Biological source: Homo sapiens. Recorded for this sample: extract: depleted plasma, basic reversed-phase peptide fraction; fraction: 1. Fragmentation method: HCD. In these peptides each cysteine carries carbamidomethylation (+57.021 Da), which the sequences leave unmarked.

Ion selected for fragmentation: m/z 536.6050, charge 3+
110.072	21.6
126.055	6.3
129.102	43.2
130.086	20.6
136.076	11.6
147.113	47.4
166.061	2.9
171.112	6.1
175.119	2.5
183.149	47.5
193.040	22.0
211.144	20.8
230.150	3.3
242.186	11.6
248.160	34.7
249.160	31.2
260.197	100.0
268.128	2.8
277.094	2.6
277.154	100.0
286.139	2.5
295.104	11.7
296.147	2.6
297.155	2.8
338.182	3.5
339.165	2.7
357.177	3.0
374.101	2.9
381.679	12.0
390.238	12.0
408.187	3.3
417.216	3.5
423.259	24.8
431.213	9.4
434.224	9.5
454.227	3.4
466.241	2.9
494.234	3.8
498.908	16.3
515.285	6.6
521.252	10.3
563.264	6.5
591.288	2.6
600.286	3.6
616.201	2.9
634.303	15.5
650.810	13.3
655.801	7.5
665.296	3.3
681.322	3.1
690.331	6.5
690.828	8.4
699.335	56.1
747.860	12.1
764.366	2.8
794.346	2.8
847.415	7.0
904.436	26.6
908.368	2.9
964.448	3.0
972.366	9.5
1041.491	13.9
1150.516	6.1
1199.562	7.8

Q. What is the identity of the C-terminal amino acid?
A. K (lysine).

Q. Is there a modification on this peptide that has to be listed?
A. No.

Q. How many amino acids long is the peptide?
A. 16 residues long.

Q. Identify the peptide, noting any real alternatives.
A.
* LPPTSAHGNVAEGETK 99%

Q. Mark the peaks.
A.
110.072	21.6 Imm-H
126.055	6.3 n/a
129.102	43.2 y1-H2O
130.086	20.6 y1-NH3
136.076	11.6 n/a
147.113	47.4 y1
166.061	2.9 n/a
171.112	6.1 internal VA
175.119	2.5 n/a
183.149	47.5 a2
193.040	22.0 n/a
211.144	20.8 b2
230.150	3.3 y2-H2O
242.186	11.6 n/a
248.160	34.7 y2
249.160	31.2 n/a
260.197	100.0 n/a
268.128	2.8 internal PTS-H2O
277.094	2.6 n/a
277.154	100.0 n/a
286.139	2.5 internal PTS
295.104	11.7 n/a
296.147	2.6 n/a
297.155	2.8 n/a
338.182	3.5 n/a
339.165	2.7 n/a
357.177	3.0 internal PTSA
374.101	2.9 n/a
381.679	12.0 n/a
390.238	12.0 n/a
408.187	3.3 n/a
417.216	3.5 n/a
423.259	24.8 n/a
431.213	9.4 n/a
434.224	9.5 y4
454.227	3.4 internal PPTSA
466.241	2.9 n/a
494.234	3.8 internal PTSAH
498.908	16.3 y15 3+
515.285	6.6 n/a
521.252	10.3 y10 2+
563.264	6.5 y5
591.288	2.6 internal PPTSAH
600.286	3.6 y12 2+
616.201	2.9 n/a
634.303	15.5 y6
650.810	13.3 y13 2+
655.801	7.5 n/a
665.296	3.3 n/a
681.322	3.1 n/a
690.331	6.5 y14-H2O 2+
690.828	8.4 y14-NH3 2+
699.335	56.1 y14 2+
747.860	12.1 y15 2+
764.366	2.8 n/a
794.346	2.8 n/a
847.415	7.0 y8
904.436	26.6 y9
908.368	2.9 n/a
964.448	3.0 n/a
972.366	9.5 n/a
1041.491	13.9 y10
1150.516	6.1 n/a
1199.562	7.8 y12